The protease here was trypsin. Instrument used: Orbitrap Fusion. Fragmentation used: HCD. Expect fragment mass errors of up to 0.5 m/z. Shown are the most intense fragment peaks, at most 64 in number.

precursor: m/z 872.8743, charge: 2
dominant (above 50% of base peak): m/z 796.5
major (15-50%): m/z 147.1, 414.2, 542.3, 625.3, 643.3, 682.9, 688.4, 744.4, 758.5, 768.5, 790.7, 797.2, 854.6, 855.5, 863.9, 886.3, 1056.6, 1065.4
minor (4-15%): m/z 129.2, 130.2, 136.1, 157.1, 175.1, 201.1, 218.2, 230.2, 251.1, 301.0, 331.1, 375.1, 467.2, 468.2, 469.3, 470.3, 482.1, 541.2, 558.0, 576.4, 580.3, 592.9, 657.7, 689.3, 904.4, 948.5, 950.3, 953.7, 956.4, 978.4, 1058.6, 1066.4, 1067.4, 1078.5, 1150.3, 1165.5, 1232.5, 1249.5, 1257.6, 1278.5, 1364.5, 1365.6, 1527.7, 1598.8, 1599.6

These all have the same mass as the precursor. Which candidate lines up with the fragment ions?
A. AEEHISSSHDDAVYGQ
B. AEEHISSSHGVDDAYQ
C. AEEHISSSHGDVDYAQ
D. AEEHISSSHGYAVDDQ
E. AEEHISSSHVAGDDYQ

Candidate C. b and y ion matches: 11 for A, 14 for B, 17 for C, 10 for D and 10 for E.

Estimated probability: 99%
Fragment annotation:
  682.9 b13^2+
  886.3 y8-H2O
  625.3 b12^2+
  863.9 precursor-H2O^2+
  147.1 y1
  467.2 b4
  130.2 y1-NH3
  580.3 b5
  218.2 y2
  1598.8 b15
  1165.5 y11
  1078.5 y10
  1232.5 b12-NH3
  136.1 immonium Y
  1278.5 y12
  129.2 y1-H2O
  950.3 a9
  468.2 b4 M+1
  904.4 y8
  1365.6 b13 M+1
  1364.5 b13
  978.4 b9
  1150.3 b11
  1249.5 b12
  1599.6 b15 M+1